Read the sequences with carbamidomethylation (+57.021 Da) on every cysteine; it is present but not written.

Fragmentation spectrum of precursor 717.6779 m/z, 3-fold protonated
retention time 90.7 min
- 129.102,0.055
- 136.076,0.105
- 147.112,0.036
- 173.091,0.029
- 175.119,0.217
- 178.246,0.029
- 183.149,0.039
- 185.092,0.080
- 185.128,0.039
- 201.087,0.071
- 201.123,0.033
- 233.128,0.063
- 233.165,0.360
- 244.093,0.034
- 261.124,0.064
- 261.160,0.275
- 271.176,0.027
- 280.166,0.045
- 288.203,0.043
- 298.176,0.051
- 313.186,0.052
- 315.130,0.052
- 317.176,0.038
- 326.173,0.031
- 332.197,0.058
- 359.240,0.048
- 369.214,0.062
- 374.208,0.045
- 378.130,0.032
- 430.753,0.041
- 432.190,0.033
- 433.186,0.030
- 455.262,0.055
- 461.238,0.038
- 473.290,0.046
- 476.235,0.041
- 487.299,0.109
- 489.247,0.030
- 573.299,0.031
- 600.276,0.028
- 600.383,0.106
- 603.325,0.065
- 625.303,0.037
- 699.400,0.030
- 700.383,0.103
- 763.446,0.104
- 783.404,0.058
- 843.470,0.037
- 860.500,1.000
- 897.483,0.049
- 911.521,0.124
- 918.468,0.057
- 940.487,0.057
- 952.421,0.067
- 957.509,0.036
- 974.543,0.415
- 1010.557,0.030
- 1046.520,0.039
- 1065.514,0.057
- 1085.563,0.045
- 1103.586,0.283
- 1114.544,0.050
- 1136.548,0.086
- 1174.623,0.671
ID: QM[Oxidation]GVPAQETFQTVDLWER
Match probability: 90%
PTMs: oxidation on M2
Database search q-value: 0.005
Source protein: Transgelin (g.10536, A0A1B6FMU2)
Position in protein: 99-116
Neutral mass: 2150.012 Da
Order not fixed by the main ion series: Q1-V4, P5-A6, Q7-F10, T12-D14, L15-E17
Ion assignments: 175.119 is y1, 432.190 is b4, 600.276 is b6, 603.325 is y4, 918.468 is y7, 1046.520 is y8
Likely also present: FLAENPYLQALR, 2+, precursor 717.89. Ions: 261.160 is b2, 288.203 is y2, 332.197 is b3, 359.240 is y3, 461.238 is b4, 487.299 is y4, 600.383 is y5, 763.446 is y6, 860.500 is y7, 974.543 is y8, 1103.586 is y9, 1174.623 is y10

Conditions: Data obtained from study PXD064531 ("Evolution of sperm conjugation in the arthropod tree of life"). Sample details: organism: Cuerna striata; material: spermatostyles (pooled from several males); extract: SDS-PAGE gel slice, in-gel tryptic digest; fraction: gel slice 4. Digestion was done with trypsin. Source instrument: Orbitrap Fusion Lumos.